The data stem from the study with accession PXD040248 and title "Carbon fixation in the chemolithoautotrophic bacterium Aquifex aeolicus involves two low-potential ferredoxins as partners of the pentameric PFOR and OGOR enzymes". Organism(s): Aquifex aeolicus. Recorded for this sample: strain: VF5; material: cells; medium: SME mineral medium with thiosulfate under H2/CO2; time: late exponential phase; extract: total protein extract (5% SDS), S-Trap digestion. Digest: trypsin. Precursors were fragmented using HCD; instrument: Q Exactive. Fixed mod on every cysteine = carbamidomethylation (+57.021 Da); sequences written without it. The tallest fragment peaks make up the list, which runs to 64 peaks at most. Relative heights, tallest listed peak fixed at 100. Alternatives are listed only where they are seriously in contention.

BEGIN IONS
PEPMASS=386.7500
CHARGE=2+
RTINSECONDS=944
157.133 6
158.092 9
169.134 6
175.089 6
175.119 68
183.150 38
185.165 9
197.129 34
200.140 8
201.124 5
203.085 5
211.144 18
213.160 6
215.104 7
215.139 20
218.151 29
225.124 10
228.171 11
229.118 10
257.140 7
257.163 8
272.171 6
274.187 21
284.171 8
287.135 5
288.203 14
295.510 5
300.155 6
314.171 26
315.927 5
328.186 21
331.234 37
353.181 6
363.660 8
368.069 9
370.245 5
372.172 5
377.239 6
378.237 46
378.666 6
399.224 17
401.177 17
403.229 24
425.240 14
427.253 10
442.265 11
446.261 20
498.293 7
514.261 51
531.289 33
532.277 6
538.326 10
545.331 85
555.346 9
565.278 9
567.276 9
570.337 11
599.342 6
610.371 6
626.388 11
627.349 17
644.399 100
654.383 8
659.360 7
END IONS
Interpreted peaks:
| m/z | ion |
|---|---|
| 218.15 | y2+ |
| 331.23 | y3+ |
| 446.26 | y4+ |
| 545.33 | y5+ |
| 644.40 | y6+ |
| 228.17 | b2+ |
| 442.27 | b4+ |
| 555.35 | b5+ |
| 626.39 | b6+ |
| 200.14 | y2-H2O+ |
| 201.12 | y2-NH3+ |
| 211.14 | b2-NH3+ |
| 425.24 | b4-NH3+ |
| 538.33 | b5-NH3+ |
| 378.24 | prec-NH3++ |
| 300.16 | internal DLA |
| 314.17 | internal VVD |
| 328.19 | internal VDL |
| 399.22 | internal VDLA |
| 427.25 | internal VVDL |
Candidate peptides:
- KVVDLAK (confident)
Elemental formula: C35H65N9O10; Monoisotopic mass: 771.4854 Da; Error: +0.0 ppm; Matched intensity: 46%; Backbone bonds with an ion: 6 of 6; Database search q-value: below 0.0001; Protein: Nicotinate phosphoribosyltransferase (aq_1056, O67155); Organism: Aquifex aeolicus; Residues the ladder does not order: none